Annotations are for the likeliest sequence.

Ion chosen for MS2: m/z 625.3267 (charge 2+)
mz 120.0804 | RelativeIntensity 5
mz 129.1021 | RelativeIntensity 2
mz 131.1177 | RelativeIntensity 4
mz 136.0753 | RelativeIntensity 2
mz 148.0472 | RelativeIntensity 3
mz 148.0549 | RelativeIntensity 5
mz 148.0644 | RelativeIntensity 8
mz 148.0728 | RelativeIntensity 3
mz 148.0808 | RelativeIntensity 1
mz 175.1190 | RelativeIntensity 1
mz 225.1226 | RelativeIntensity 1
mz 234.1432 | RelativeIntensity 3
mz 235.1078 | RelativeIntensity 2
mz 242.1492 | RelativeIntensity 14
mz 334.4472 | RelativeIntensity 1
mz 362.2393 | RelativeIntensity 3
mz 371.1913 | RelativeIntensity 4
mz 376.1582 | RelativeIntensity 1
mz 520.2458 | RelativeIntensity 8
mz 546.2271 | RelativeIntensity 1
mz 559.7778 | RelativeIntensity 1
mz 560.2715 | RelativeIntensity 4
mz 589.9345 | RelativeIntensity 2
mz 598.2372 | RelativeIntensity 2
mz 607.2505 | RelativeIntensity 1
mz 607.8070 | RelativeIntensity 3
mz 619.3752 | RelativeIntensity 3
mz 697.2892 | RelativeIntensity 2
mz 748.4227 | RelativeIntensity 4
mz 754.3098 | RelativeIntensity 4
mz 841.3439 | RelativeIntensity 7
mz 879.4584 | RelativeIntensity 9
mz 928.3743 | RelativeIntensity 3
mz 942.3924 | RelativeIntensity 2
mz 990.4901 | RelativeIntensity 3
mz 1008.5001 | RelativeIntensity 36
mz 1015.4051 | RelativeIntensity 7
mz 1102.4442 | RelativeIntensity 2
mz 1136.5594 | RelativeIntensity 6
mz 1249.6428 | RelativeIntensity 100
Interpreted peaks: y2 at 234.1432; y3 at 362.2393; y6 at 619.3752; y7 at 748.4227; y8 at 879.4584; y9 at 1008.5001; y10 at 1136.5594; b2 at 242.1492; b3 at 371.1913; y1-H2O at 129.1021; y9-H2O at 990.4901; y10-H2O²⁺ at 559.7778; y10-NH3²⁺ at 560.2715; b2-NH3 at 225.1226; parent at 1249.6428
Interpretation: LQEMESAVKSK
Confidence: high, 99%
Competing matches: none in contention
Mods: none; Elemental formula: C52H92N14O19S; Error: +0.4 ppm; Intensity explained: 71%; Bonds covered: 7 of 10; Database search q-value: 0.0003; Observed mass: 1248.639 Da

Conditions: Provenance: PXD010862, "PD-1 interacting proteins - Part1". Species of origin: Mus musculus. Conditions of this sample: material: CD4+ effector T cells; extract: Strep-Tactin affinity purification of PD-1 complexes. Protein digestion was performed with trypsin. Instrument = Orbitrap Fusion Lumos. Processing: isotope clusters collapsed and converted to charge 1; other peaks left as measured.